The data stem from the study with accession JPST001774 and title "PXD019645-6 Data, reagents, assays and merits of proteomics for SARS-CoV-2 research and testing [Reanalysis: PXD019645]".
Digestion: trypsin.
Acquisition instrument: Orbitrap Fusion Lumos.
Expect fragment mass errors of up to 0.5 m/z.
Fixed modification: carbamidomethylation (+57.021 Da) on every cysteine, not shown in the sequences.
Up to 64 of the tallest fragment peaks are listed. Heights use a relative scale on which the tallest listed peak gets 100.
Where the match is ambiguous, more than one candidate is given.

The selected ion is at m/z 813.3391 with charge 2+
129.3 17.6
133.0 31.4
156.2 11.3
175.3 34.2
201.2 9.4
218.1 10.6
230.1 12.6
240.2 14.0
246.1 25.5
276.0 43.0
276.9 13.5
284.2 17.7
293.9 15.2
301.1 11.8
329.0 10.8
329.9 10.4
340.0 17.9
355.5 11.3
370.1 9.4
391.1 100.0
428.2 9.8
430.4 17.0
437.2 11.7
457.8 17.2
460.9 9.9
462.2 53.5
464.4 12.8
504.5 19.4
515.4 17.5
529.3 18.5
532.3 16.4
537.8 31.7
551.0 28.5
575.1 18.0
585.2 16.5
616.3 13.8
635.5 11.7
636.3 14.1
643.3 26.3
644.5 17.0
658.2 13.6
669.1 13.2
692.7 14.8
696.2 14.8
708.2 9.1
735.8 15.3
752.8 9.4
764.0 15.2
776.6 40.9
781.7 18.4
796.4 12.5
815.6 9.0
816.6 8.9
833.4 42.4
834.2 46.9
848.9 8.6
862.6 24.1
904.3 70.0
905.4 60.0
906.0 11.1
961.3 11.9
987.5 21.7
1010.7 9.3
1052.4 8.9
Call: DCDALM[+15.9949]AGCIQEAR
Confidence: weak
Alternatives: DCDALM[+15.9949]AGCLQEAR (weak)
Mass alone cannot separate the I and L versions.
Peak identities for the first candidate:
b3 391.1
y8 904.3
b4 462.2
b2 276.0
y7 833.4
y6 776.6
y1 175.3
y2 246.1
b5 575.1
y5 616.3